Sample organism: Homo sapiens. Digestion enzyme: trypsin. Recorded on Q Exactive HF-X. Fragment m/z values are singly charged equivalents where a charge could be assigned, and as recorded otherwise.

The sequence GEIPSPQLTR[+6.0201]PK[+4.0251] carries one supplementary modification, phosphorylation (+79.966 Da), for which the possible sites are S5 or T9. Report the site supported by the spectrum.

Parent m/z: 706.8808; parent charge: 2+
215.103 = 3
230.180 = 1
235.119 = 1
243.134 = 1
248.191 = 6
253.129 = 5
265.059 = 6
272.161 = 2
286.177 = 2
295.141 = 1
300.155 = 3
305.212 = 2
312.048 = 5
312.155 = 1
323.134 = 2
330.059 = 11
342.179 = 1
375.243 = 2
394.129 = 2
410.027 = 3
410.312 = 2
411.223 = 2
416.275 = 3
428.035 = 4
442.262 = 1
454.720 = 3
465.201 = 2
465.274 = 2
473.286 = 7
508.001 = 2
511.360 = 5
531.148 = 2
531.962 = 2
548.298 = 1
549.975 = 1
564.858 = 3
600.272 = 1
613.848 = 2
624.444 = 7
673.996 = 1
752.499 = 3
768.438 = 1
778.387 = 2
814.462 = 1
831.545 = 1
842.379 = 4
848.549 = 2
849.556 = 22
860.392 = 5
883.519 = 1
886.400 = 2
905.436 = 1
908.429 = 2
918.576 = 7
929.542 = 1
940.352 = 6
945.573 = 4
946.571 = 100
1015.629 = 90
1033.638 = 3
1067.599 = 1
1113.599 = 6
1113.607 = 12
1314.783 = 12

The position is S5, as in GEIPS[+79.9663]PQLTR[+6.0201]PK[+4.0251]. Agreement with y(4) at 511.360, y(5) at 624.444 and y(7) at 849.556 is found for S5 but not for T9.

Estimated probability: 0.99
Labelled peaks: 1015.629 = y(9)-H3PO4 | 849.556 = y(7) | 1113.607 = y(9) | 624.444 = y(5) | 918.576 = y(8)-H3PO4 | 248.191 = y(2) | 265.059 = int PS[+79.9663] | 511.360 = y(4) | 564.858 = y(10)-H3PO4^2 | 300.155 = b(3) | 416.275 = y(7)-H2O^2 | 752.499 = y(6) | 410.312 = y(3) | 272.161 = a(3) | 613.848 = y(10)^2 | 230.180 = y(2)-H2O | 243.134 = int EI | 548.298 = y(9)-H2O^2 | 831.545 = y(7)-H2O | 1067.599 = b(10)-H3PO4